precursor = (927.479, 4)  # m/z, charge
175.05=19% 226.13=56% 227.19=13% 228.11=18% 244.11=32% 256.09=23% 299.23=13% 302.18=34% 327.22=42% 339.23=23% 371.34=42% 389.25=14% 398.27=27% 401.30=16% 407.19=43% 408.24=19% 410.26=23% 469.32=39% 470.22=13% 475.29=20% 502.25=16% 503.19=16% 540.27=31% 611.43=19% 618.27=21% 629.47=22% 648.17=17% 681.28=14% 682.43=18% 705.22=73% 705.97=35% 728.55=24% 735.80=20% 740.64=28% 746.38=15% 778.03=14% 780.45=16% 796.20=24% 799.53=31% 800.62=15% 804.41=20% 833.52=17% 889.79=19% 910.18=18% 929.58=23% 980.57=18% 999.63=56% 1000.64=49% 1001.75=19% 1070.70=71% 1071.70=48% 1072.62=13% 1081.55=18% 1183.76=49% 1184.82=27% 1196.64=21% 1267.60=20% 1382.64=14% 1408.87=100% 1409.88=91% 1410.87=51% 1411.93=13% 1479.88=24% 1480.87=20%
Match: QDYIDYSDSGKNTLVTEAVQAPQLAAEAVNVIKR, 90%
Modified residues: none
Monoisotopic mass: 3705.8850 Da
Matched intensity: 55%
Cleavages seen: 13 of 33
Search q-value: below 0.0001
From protein: H/ACA ribonucleoprotein complex subunit DKC1 (Dkc1, Q9ESX5)
Taxon: Mus musculus
Neutral mass: 3705.887 Da
Peak annotations:
y1+: 175.05
b2-H2O+: 226.13
b2+: 244.11
b3-H2O+: 389.25
y3-H2O+: 398.27
b3+: 407.19
b4-H2O+: 502.25
b4-NH3+: 503.19
y5-H2O+: 611.43
b5-NH3+: 618.27
y5+: 629.47
y13++: 705.22
y6+: 728.55
y14++: 740.64
b6-H2O+: 780.45
y7+: 799.53
y7+ 13C: 800.62
y15++: 804.41
y17++: 889.79
y9+: 999.63
y10+: 1070.70
y10+ 13C: 1071.70
y11+: 1183.76
y11+ 13C: 1184.82
y13+: 1408.87
y13+ 13C: 1409.88
y14+: 1479.88
y14+ 13C: 1480.87

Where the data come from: The sample was prepared from Mus musculus. Proteolytic enzyme: trypsin. Fragment m/z values are accurate only to about 0.5.